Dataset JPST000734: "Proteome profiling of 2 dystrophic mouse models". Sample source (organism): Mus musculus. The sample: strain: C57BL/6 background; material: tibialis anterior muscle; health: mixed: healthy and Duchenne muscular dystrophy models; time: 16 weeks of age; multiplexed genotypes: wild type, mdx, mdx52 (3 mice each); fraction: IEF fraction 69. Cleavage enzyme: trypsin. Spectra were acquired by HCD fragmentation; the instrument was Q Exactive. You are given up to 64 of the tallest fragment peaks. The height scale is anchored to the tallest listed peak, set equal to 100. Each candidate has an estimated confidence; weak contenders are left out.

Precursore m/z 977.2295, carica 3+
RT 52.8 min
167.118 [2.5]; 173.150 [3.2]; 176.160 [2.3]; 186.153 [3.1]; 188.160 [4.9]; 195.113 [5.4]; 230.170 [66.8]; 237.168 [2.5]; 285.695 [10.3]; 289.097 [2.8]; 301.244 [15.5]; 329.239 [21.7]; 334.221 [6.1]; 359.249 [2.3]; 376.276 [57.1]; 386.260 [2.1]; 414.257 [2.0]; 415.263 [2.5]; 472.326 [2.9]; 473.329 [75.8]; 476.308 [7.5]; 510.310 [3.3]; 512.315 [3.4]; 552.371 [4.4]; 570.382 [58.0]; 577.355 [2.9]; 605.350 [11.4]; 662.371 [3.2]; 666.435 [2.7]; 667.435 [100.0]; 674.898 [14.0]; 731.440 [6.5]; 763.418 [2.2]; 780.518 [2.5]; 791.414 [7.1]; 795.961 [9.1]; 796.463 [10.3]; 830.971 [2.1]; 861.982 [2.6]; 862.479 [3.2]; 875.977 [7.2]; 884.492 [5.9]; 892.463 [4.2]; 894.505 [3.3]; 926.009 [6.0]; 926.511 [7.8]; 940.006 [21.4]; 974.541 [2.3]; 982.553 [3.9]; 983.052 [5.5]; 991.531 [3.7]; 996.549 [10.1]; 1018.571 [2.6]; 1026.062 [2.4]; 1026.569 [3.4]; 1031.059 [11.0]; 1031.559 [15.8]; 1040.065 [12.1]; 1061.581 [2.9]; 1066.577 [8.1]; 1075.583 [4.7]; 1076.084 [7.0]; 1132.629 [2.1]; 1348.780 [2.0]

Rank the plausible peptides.
[TMT6plex]-VFEGETVK[TMT6plex]LEC[Carbamidomethyl]QISAIPPPK[TMT6plex]
Certainty: high

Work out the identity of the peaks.
y1 at 376.28; y2 at 473.33; y2++ at 237.17; y3 at 570.38; y3++ at 285.70; y4 at 667.44; y4++ at 334.22; y5 at 780.52; b1 at 329.24; b2 at 476.31; b3 at 605.35; b4 at 662.37; b5 at 791.41; b6 at 892.46; b7 at 991.53; b8 at 1348.78; b8++ at 674.90; b9++ at 731.44; b10++ at 795.96; b11++ at 875.98; b12++ at 940.01; b13++ at 996.55; b14++ at 1040.07; b15++ at 1075.58; y1-NH3 at 359.25; y3-H2O at 552.37; b14-H2O++ at 1031.06; b14-NH3++ at 1031.56; b15-H2O++ at 1066.58; a1 at 301.24; a3 at 577.36; a5 at 763.42; internal PP-CO at 167.12; internal PP at 195.11; internal C[Carbamidomethyl]Q at 289.10; intact tag at 230.17; b10++ iso1 at 796.46; b15++ iso1 at 1076.08